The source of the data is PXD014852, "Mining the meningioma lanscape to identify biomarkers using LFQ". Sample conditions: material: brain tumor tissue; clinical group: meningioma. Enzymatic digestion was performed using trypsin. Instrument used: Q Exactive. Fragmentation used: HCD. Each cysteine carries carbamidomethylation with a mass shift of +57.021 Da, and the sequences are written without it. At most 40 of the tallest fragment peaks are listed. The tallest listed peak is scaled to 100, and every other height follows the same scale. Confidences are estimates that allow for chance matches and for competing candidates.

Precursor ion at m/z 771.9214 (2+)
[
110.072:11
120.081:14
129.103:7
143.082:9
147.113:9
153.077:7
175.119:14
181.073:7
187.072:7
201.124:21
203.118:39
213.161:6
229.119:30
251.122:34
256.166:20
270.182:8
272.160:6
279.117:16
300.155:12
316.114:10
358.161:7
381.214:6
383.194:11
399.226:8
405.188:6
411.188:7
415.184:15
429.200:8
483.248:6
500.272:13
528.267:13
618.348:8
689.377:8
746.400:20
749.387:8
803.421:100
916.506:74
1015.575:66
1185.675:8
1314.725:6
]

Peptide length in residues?
It has 15 residues.

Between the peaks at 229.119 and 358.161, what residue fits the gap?
Delta = 129.042; match: glutamate (E) (residue mass 129.043).

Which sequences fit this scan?
VEEGIVLGGGCALLR
Confidence in the match: near certain, 99%
Runners-up: n/a

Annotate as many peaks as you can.
m/z 803.421: y8
m/z 916.506: y9
m/z 1015.575: y10
m/z 229.119: b2
m/z 201.124: a2
m/z 746.400: y7
m/z 415.184: b4
m/z 175.119: y1
m/z 500.272: a5
m/z 528.267: b5
m/z 300.155: int. EGI
m/z 316.114: int. EEG
m/z 689.377: y6
m/z 1185.675: y12
m/z 399.226: int. EGIV
m/z 429.200: int. EEGI
m/z 270.182: int. GIV
m/z 358.161: b3
m/z 187.072: int. EG
m/z 213.161: int. IV
m/z 1314.725: y13

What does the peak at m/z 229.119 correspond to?
The ion b2 gives the peak at m/z 229.119; it corresponds to the first 2 residues (VE), charge 1+.

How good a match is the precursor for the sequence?
A theoretical m/z of 771.9191 puts the error at +3.0 ppm.

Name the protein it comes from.
60 kDa heat shock protein, mitochondrial (HSPD1, P10809), residues 432 to 446.